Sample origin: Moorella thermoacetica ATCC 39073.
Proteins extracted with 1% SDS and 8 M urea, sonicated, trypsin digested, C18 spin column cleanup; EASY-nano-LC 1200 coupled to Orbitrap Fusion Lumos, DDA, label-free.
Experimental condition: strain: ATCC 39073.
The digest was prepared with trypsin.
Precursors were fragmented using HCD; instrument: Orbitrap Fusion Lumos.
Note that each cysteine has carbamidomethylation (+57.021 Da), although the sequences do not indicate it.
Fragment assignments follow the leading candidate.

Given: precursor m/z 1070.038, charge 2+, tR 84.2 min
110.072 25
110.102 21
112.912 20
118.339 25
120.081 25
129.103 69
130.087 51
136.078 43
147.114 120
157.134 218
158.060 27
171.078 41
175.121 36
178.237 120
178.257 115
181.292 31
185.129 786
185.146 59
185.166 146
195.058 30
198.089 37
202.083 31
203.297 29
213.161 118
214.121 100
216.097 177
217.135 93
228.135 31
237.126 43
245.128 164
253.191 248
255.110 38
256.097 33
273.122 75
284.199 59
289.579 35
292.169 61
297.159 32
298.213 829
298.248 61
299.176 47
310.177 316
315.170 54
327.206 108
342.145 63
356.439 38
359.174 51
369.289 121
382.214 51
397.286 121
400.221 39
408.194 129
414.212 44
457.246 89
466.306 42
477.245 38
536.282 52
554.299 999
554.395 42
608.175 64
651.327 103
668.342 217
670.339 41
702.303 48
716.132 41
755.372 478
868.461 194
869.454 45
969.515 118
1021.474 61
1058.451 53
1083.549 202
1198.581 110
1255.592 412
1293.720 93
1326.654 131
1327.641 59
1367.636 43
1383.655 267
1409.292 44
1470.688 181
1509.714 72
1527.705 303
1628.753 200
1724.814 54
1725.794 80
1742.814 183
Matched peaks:
147.114,y1
310.177,y2
457.246,y3
554.299,y4
668.342,y5
755.372,y6
868.461,y7
969.515,y8
1083.549,y9
1198.581,y10
1255.592,y11
1326.654,y12
1383.655,y13
1470.688,y14
1527.705,y15
1628.753,y16
1742.814,y17
185.129,b2
298.213,b3
397.286,b4
129.103,y1-H2O
130.087,y1-NH3
1509.714,y15-H2O
1724.814,y17-H2O
1725.794,y17-NH3
157.134,a2
369.289,a4
185.166,internal-LV-CO
198.089,internal-NT-H2O
202.083,internal-SN
213.161,internal-LV
214.121,internal-VN
216.097,internal-NT
217.135,internal-PF-CO
245.128,internal-PF
255.110,internal-NTG-H2O
273.122,internal-NTG
284.199,internal-ALV
327.206,internal-LVN
359.174,internal-NPF
408.194,internal-PFY
120.081,immonium F
136.078,immonium Y
Suggested sequence: LALVNTGSGAGDNTLSNPFYK (prob. 0.99)
PTMs: none; Molecular formula: C94H147N25O32; Explained intensity: 78%; Precursor neutral mass: 2138.061 Da; Order taken from the database: L1-A2